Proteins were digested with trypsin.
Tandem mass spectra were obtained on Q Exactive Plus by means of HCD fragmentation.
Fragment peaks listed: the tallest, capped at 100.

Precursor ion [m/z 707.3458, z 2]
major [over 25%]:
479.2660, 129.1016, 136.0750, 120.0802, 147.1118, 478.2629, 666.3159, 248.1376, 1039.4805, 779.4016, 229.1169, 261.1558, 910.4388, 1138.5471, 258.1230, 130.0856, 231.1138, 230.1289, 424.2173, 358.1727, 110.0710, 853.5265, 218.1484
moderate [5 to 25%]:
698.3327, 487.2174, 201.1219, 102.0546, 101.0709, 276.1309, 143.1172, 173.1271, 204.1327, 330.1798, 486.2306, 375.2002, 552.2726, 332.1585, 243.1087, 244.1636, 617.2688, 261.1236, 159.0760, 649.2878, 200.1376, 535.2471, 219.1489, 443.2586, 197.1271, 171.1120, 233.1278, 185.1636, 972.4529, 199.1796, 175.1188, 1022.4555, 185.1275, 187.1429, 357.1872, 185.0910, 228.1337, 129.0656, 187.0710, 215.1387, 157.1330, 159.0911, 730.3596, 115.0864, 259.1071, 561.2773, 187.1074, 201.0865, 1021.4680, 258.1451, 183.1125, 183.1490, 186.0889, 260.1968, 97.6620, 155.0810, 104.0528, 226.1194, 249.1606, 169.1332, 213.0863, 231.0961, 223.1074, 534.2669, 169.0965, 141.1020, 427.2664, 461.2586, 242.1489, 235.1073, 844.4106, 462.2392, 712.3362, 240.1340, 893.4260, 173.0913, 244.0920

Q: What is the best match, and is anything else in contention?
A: QFVEMINQYGGK (0.99)

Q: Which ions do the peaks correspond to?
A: a1 (101.0709) | imm E (102.0546) | imm M (104.0528) | imm F (120.0802) | y1-H2O (129.1016) | y1-NH3 (130.0856) | imm Y (136.0750) | y1 (147.1118) | y2-NH3 (187.1074) | internal IN-CO (200.1376) | internal VE-CO (201.1219) | y2 (204.1327) | internal IN (228.1337) | internal VE (229.1169) | internal NQ (243.1087) | a2 (248.1376) | b2-H2O (258.1230) | b2-NH3 (259.1071) | y3 (261.1558) | b2 (276.1309) | b3-H2O (357.1872) | b3-NH3 (358.1727) | b3 (375.2002) | y4 (424.2173) | b4-H2O (486.2306) | b4-NH3 (487.2174) | y5-NH3 (535.2471) | y5 (552.2726) | b5-H2O (617.2688) | y6-NH3 (649.2878) | y6 (666.3159) | precursor-H2O(2+) (698.3327) | b6-H2O (730.3596) | y7 (779.4016) | y8 (910.4388) | b8-H2O (972.4529) | y9-H2O (1021.4680) | y9-NH3 (1022.4555) | y9 (1039.4805) | y10 (1138.5471)

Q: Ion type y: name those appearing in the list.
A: y1, y2, y3, y4, y5, y6, y7, y8, y9 and y10.

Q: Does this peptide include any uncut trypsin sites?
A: Count: 0.